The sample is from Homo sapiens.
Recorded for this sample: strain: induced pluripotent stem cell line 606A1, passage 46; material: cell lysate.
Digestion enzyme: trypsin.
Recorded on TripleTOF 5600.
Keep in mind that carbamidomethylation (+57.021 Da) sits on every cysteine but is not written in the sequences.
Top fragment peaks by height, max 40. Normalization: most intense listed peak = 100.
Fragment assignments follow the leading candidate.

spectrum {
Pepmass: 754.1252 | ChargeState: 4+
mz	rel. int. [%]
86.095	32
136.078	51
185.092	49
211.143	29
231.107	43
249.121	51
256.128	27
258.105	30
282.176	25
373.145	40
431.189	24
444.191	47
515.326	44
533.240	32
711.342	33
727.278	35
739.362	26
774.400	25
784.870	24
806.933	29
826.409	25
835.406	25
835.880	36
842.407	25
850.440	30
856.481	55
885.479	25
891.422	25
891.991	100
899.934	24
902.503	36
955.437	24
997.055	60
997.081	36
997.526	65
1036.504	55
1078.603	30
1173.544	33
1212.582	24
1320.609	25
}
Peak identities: 86.095 immonium L/I; 136.078 immonium Y; 185.092 b2; 256.128 b3; 515.326 y4; 806.933 y13²⁺; 856.481 y14²⁺; 891.991 y15²⁺; 997.055 y17²⁺; 1078.603 y18²⁺
Plausible peptides:
1) (+42.01)-AAADGDDSLYPIAVLIDELRNEDVQLR | 90%
PTMs: acetylation on the N-terminus | Chemical formula: C130H209N35O47 | Calculated monoisotopic mass: 3012.5040 Da | Error: -10.7 ppm | Matched intensity: 33% | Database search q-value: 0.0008 | Source protein: Serine/threonine-protein phosphatase 2A 65 kDa regulatory subunit A alpha isoform (PPP2R1A, P30153) | Location: 2-28 | Precursor neutral mass: 3012.472 Da | Stretches of unproven order: A1-A2, D4-L9, P11-I12, L15-D23, V24-R27